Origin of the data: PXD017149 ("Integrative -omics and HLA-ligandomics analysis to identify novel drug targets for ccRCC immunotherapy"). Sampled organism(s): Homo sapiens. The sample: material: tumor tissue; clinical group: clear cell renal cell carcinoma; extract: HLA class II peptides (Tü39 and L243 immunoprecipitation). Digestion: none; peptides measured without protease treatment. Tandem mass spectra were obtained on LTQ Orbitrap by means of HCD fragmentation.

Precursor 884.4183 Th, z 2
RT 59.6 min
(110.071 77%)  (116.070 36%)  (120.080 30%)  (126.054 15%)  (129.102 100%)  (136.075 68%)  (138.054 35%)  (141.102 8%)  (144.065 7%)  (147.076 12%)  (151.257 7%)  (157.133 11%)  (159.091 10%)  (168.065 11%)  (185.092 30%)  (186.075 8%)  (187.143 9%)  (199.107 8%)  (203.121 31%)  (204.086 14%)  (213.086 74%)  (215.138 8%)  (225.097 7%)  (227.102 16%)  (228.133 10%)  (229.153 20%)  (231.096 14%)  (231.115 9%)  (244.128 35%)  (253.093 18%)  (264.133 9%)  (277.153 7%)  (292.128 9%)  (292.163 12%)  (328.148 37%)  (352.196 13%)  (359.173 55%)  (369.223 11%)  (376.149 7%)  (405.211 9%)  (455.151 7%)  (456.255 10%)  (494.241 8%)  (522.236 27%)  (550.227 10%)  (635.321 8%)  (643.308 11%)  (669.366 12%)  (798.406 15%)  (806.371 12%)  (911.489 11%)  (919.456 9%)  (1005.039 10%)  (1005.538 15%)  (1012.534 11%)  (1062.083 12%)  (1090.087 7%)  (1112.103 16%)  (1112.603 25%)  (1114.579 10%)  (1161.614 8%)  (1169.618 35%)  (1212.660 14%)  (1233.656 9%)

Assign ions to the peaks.
116.070 y1+; 231.096 y2+; 328.148 y3+; 231.115 b2+; 359.173 b3+; 522.236 b4+; 635.321 b5+; 213.086 y2-H2O+; 203.121 a2+; 494.241 a4+; 376.149 internal-YPD; 405.211 internal-QYI; 136.075 imm Y

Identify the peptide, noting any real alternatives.
1. MVQYIYKYTSYPDP: 99%

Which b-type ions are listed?
b2, b3, b4 and b5.